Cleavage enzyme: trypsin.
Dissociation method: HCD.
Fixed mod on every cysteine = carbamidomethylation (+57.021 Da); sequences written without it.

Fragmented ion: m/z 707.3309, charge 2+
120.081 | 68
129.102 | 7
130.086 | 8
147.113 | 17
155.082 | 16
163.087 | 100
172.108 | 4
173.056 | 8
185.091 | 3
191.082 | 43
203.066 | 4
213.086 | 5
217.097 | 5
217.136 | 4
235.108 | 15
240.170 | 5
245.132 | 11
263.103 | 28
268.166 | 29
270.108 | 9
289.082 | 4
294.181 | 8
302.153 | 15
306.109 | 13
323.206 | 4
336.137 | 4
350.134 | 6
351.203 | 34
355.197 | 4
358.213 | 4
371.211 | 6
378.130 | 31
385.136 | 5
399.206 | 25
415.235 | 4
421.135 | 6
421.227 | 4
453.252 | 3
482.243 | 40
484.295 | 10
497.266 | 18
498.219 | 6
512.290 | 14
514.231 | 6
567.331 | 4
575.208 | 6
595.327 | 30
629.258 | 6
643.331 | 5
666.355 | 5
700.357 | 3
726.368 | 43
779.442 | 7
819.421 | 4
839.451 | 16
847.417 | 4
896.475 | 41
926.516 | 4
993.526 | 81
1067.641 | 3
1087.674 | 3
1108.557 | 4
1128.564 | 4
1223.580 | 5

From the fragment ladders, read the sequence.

With m/z 707.3309 and charge 2+, the precursor has a neutral mass of 1412.647 Da.

y ions: C-terminus first, starting mass water plus a proton (19.018):
y1 147.113: +128.095 = K
y2 294.181: +147.068 = F
y3 351.203: +57.022 = G
y4 482.243: +131.040 = M
y5 595.327: +113.084 = L/I
y6 726.368: +131.041 = M
y7 839.451: +113.083 = L/I
y8 896.475: +57.024 = G
y9 993.526: +97.051 = P
y10 1108.557: +115.031 = D
y11 1223.580: +115.023 = D
Delta (MH+ - last y): 190.07 = F with the terminal +43.01

b series, reading in from the N-terminus, initial value a proton (1.007):
b1 191.082: +190.075 = F with the terminal +43.01
b2 306.109: +115.027 = D
b3 421.135: +115.026 = D
b5 575.208: +154.073 = a mass that would fit G + P

Spectrum assigned to (carb)-FDDPGLMLMGFK (calc. 1412.647 Da). Telling L from I takes more than these masses.

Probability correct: 0.99
Identified fragments:
* 120.081 = immonium F
* 129.102 = y1-H2O
* 130.086 = y1-NH3
* 147.113 = y1
* 155.082 = int(PG)
* 163.087 = a1
* 185.091 = int(DP-CO)
* 191.082 = b1
* 213.086 = int(DP)
* 217.136 = int(LM-CO)
* 245.132 = int(LM)
* 268.166 = int(PGL)
* 270.108 = int(DPG)
* 294.181 = y2
* 302.153 = int(GLM)
* 306.109 = b2
* 336.137 = int(MGF)
* 351.203 = y3
* 358.213 = int(LML)
* 385.136 = int(DDPG)
* 399.206 = int(PGLM)
* 415.235 = int(GLML)
* 421.135 = b3
* 482.243 = y4
* 497.266 = y9++
* 512.290 = int(PGLML)
* 575.208 = b5
* 595.327 = y5
* 643.331 = int(PGLMLM)
* 726.368 = y6
* 839.451 = y7
* 896.475 = y8
* 993.526 = y9
* 1108.557 = y10
* 1223.580 = y11